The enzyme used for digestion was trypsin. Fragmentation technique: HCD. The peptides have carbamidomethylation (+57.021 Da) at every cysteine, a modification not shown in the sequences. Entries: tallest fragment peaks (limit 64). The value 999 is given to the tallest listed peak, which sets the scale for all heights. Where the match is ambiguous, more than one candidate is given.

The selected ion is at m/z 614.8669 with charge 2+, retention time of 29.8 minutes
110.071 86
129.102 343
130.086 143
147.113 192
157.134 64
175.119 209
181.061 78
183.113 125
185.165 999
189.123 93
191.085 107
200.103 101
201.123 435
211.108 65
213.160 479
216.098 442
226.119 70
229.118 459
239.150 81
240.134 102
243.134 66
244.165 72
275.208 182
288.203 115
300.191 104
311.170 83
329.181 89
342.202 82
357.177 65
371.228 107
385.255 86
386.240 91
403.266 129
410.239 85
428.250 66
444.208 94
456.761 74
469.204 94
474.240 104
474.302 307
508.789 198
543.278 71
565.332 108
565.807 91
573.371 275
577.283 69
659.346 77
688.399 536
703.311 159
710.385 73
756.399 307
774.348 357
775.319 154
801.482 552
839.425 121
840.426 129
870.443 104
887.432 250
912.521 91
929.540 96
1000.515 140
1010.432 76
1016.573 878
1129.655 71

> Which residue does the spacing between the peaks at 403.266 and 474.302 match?
That is a gap of 71.036, so it matches alanine (A) (residue mass 71.037).

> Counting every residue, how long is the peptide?
A total of 11 residues.

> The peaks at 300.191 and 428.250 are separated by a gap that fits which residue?
Difference 128.059, in line with glutamine (Q) (residue mass 128.059).

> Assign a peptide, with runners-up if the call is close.
VLSQIDVAQKK (prob. 0.99)

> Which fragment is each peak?
  129.102 y1-H2O
  130.086 y1-NH3
  147.113 y1
  183.113 int LS-H2O
  185.165 a2
  200.103 int AQ
  201.123 int LS
  213.160 b2
  216.098 int SQ
  229.118 int ID
  275.208 y2
  300.191 b3
  311.170 int LSQ-H2O
  329.181 int LSQ
  357.177 int QID
  385.255 y3-H2O
  386.240 y3-NH3
  403.266 y3
  410.239 b4-H2O
  428.250 b4
  444.208 int SQID
  456.761 y8-NH3^2
  474.302 y4
  508.789 y9^2
  565.332 y10^2
  573.371 y5
  688.399 y6
  801.482 y7
  912.521 y8-NH3
  929.540 y8
  1016.573 y9
  1129.655 y10

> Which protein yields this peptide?
Dystrophin (DMD, P11532), residues 1440 to 1450.

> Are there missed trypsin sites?
Yes, 1: after K10.

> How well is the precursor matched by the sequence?
The theoretical m/z is 614.8666, which gives an error of +0.5 ppm.

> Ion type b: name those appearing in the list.
b2, b3 and b4.